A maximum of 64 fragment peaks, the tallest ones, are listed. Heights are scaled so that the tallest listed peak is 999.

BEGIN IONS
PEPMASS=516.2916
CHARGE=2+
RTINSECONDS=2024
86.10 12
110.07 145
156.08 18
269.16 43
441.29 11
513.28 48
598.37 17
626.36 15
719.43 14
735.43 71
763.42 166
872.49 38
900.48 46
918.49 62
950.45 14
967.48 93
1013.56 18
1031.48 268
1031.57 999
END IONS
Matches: {"LGARDHLLH": "55%", "GLARDIHHI": "25%", "KQQQIHHI": "5%"}
Assignments (top candidate): imm(L/I) 86.10; imm(H) 110.07; y1 156.08; y2 269.16; b5 513.28; a7 735.43; b7 763.42; y8-H2O 900.48; y8 918.49; precursor 1031.57

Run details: Sample: Homo sapiens. Experimental condition: run type: fraction series; strain: SK-N-MC expressing HLA-A*02:01; material: cells; health: Ewing sarcoma; treatment: untreated; extract: HLA class I peptides (bb7.2 immunoprecipitation); fraction: 6. Was there a digestion step? No, the peptides were measured without protease treatment. Instrument = Orbitrap Fusion.